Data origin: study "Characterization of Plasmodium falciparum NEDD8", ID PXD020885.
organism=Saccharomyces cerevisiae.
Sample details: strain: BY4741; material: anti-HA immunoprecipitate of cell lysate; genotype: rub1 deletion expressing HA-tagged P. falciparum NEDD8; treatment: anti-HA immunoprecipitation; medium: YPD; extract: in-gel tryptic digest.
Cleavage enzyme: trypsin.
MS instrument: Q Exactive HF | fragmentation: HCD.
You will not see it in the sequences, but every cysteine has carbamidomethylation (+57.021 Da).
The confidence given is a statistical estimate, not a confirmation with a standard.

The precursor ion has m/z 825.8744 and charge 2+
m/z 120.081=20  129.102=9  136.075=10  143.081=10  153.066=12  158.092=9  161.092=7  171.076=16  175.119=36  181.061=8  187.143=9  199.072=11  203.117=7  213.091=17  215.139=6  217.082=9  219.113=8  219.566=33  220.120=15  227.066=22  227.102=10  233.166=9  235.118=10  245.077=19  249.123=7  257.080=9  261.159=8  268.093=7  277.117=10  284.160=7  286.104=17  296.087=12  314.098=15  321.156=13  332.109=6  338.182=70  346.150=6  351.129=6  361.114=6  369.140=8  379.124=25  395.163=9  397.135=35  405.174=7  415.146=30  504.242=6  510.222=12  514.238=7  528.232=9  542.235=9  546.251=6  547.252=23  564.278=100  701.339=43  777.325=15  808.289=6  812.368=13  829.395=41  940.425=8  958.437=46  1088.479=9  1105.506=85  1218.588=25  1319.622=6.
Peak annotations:
- 175.119: y(1)+ +R
- 338.182: y(2)+ +Y
- 564.278: y(4)+ +PE
- 701.339: y(5)+ +H
- 829.395: y(6)+ +Q
- 958.437: y(7)+ +E
- 1105.506: y(8)+ +F
- 1218.588: y(9)+ +L
- 245.077: b(2)+ +ED
- 332.109: b(3)+ +S
- 158.092: y(1)-NH3+
- 321.156: y(2)-NH3+
- 547.252: y(4)-NH3+
- 812.368: y(6)-NH3+
- 940.425: y(7)-H2O+
- 1088.479: y(8)-NH3+
- 227.066: b(2)-H2O+
- 314.098: b(3)-H2O+
- 415.146: b(4)-H2O+
- 528.232: b(5)-H2O+
- 217.082: a(2)+
- 187.143: int TL-CO
- 215.139: int TL
- 227.102: int PE
- 233.166: int LF-CO
- 235.118: int HP
- 249.123: int FE-CO
- 261.159: int LF
- 277.117: int FE
- 405.174: int FEQ
- 542.235: int FEQH
- 120.081: imm(F)
- 136.075: imm(Y)
Sequence: EDSTLFEQHPEYR
P(correct): 0.99
Mods: none
Chemical formula: C72H103N19O26
Bond coverage: 10 of 12
Source protein: NADP-specific glutamate dehydrogenase 1 (GDH1, P07262)
Protein positions: 18-30
Species: Saccharomyces cerevisiae
Observed mass: 1649.734 Da
Peptide ends: one end was not made by the enzyme
Stretches of unproven order: E1-D2, P10-E11